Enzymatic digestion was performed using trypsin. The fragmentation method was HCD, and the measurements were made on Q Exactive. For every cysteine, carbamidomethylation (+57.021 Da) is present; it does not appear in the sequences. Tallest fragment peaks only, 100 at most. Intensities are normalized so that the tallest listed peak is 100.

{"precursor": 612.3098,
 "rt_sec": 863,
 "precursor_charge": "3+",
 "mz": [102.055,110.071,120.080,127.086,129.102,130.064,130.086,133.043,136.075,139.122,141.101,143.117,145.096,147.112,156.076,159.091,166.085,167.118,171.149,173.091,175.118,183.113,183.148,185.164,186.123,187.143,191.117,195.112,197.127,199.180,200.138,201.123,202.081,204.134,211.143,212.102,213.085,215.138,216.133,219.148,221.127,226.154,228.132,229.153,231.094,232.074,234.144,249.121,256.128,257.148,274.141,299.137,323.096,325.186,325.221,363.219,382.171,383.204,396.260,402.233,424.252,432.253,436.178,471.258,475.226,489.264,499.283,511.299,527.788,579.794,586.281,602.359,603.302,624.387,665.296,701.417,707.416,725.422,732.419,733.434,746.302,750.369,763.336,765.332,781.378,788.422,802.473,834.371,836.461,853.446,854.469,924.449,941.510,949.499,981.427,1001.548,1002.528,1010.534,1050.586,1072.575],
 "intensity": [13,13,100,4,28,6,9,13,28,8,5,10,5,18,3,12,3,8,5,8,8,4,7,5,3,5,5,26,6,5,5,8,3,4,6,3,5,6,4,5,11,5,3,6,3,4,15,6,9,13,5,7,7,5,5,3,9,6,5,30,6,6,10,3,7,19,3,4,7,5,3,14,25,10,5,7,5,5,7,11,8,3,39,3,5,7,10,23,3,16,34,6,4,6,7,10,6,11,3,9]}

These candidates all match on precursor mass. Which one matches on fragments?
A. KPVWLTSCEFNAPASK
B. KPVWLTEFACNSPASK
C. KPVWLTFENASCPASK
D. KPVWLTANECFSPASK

Select B (KPVWLTEFACNSPASK).

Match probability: 0.99
Assignments: imm F = 120.080 | y7 = 763.336 | b7 = 854.469 | y4 = 402.233 | y1-H2O = 129.102 | y6 = 603.302 | y8 = 834.371 | y5 = 489.264 | y1 = 147.112 | y2 = 234.144 | imm C(cam) = 133.043 | imm E = 102.055 | imm W = 159.091 | b5 = 624.387 | b8 = 1001.548 | y1-NH3 = 130.086 | internal SPA = 256.128 | b9 = 1072.575 | y7(2+) = 382.171 | y7-NH3 = 746.302 | b9-H2O(2+) = 527.788 | internal LT = 215.138 | internal PV = 197.127 | internal PVW = 383.204 | b6-H2O = 707.416 | internal TE-H2O = 213.085 | b3 = 325.221 | b6 = 725.422 | internal LT-CO = 187.143 | b2 = 226.154 | internal AC = 232.074 | y2-H2O = 216.133 | b4 = 511.299 | internal TE = 231.094 | b6(2+) = 363.219 | y5-H2O = 471.258 | b7-H2O = 836.461 | internal NS = 202.081 | y6-NH3 = 586.281